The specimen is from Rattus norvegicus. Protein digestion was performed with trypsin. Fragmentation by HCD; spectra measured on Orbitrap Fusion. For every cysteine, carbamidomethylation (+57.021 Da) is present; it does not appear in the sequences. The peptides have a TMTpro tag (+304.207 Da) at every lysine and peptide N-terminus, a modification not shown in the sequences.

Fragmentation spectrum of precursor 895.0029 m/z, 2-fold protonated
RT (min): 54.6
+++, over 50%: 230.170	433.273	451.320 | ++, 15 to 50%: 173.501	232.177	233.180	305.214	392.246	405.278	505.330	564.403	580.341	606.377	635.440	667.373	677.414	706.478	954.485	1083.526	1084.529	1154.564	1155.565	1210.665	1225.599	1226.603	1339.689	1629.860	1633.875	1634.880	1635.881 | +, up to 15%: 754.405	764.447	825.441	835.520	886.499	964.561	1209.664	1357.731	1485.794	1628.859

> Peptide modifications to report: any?
No modification to report.

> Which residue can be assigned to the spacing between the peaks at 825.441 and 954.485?
Measured gap 129.044 versus residue mass 129.043: a match to glutamate (E).

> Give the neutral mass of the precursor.
It is 1787.991 Da, since (m/z − 1.00728) × 2 gives that value.

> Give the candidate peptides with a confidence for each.
QFSSAEEAALK [99%]

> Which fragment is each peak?
305.214: cleaved tag | 405.278: a(1)+ | 433.273: b(1)+ | 451.320: y(1)+ | 564.403: y(2)+ | 580.341: b(2)+ | 635.440: y(3)+ | 667.373: b(3)+ | 706.478: y(4)+ | 754.405: b(4)+ | 825.441: b(5)+ | 835.520: y(5)+ | 954.485: b(6)+ | 964.561: y(6)+ | 1083.526: b(7)+ | 1154.564: b(8)+ | 1155.565: b(8)+ iso1 | 1209.664: y(9)+ | 1225.599: b(9)+

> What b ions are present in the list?
b1, b2, b3, b4, b5, b6, b7, b8 and b9.